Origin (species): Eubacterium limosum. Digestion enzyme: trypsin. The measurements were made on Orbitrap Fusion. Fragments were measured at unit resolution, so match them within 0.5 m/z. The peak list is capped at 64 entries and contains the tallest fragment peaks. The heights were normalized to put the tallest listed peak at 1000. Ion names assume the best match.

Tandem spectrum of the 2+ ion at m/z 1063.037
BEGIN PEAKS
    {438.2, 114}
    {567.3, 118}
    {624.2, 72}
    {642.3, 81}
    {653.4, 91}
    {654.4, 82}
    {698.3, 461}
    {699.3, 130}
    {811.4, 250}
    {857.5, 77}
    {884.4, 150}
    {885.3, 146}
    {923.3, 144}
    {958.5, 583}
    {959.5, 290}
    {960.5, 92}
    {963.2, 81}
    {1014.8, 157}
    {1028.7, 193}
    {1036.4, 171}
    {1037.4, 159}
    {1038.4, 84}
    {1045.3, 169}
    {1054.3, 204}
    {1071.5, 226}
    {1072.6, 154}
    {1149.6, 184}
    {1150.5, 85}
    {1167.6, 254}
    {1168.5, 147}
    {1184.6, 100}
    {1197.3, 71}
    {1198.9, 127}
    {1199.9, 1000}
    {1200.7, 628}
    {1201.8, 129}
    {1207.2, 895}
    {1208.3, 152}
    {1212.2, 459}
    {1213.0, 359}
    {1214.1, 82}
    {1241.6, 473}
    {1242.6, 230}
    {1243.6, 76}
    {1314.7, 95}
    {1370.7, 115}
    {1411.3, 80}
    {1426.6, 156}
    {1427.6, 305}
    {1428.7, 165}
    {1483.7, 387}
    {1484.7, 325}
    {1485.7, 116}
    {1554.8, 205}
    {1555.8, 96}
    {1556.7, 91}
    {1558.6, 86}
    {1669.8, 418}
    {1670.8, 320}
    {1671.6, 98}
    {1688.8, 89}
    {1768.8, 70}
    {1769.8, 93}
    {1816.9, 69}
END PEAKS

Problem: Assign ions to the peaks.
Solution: y4 or b5-H2O at 438.2, y5 at 567.3, b7-H2O at 624.2, b7 at 642.3, y6 at 698.3, b8 at 699.3, y7 at 811.4, b10 at 884.4, y8 at 958.5, y8 M+1 at 959.5, y19(2+) at 963.2, b12-H2O at 1036.4, prec-H2O(2+) at 1054.3, y9 at 1071.5, y9 M+1 at 1072.6, b13-H2O at 1149.6, b13 at 1167.6, b13 M+1 at 1168.5, y10 at 1184.6, y11 at 1241.6, y11 M+1 at 1242.6, b14 at 1314.7, y13 at 1426.6, b15 at 1427.6, b15 M+1 at 1428.7, y14 at 1483.7, y14 M+1 at 1484.7, y15 at 1554.8, y15 M+1 at 1555.8, b16 at 1558.6, y16 at 1669.8, y16 M+1 at 1670.8, y17 at 1768.8, y17 M+1 at 1769.8

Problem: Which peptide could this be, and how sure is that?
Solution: EAGVVDAGGQGLIFIMEGAYK
Match probability: 99%

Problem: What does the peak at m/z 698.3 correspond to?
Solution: m/z: 698.3 | Ion: y6 | Description: the last 6 residues (MEGAYK), charge 1+

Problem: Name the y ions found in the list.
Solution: y5, y6, y7, y8, y9, y10, y11, y13, y14, y15, y16, y17 and y19.